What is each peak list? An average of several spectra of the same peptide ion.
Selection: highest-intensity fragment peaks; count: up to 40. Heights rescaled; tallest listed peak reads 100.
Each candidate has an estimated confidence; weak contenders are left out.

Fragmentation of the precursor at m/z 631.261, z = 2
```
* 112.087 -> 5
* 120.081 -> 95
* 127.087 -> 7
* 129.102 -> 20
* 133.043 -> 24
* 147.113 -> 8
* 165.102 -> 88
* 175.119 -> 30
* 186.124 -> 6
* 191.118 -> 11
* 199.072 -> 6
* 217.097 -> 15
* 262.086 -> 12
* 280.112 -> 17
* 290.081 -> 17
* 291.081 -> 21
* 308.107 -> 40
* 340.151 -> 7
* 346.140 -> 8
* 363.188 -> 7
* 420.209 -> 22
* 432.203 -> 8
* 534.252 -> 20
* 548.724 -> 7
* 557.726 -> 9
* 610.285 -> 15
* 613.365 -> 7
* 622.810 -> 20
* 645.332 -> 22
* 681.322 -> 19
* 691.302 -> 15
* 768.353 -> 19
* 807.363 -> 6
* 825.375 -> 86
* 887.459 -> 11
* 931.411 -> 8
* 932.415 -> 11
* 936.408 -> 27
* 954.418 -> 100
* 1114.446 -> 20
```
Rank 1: FC(cam)EGSFNGSEK (near certain, 99%)
Mods: carbamidomethylation on C2
Elemental formula: C53H76N14O20S
Calculated monoisotopic mass: 1260.5081 Da
Share of listed intensity explained: 64%
Order not fixed by the main ion series: S9-E10
Explained peaks:
```
* 112.087 -> 5 (?)
* 120.081 -> 95 (imm F)
* 127.087 -> 7 (?)
* 129.102 -> 20 (y1-H2O)
* 133.043 -> 24 (imm C(cam))
* 147.113 -> 8 (y1)
* 165.102 -> 88 (?)
* 175.119 -> 30 (?)
* 186.124 -> 6 (?)
* 191.118 -> 11 (?)
* 199.072 -> 6 (?)
* 217.097 -> 15 (?)
* 262.086 -> 12 (int. C(cam)E-CO)
* 280.112 -> 17 (a2)
* 290.081 -> 17 (int. C(cam)E)
* 291.081 -> 21 (?)
* 308.107 -> 40 (b2)
* 340.151 -> 7 (?)
* 346.140 -> 8 (?)
* 363.188 -> 7 (y3)
* 420.209 -> 22 (y4)
* 432.203 -> 8 (?)
* 534.252 -> 20 (y5)
* 548.724 -> 7 (y10-H2O++)
* 557.726 -> 9 (y10++)
* 610.285 -> 15 (?)
* 613.365 -> 7 (?)
* 622.810 -> 20 (?)
* 645.332 -> 22 (?)
* 681.322 -> 19 (y6)
* 691.302 -> 15 (?)
* 768.353 -> 19 (y7)
* 807.363 -> 6 (y8-H2O)
* 825.375 -> 86 (y8)
* 887.459 -> 11 (?)
* 931.411 -> 8 (?)
* 932.415 -> 11 (?)
* 936.408 -> 27 (y9-H2O)
* 954.418 -> 100 (y9)
* 1114.446 -> 20 (y10)
```

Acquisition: Sample source (organism): Homo sapiens. Fragmentation type: HCD.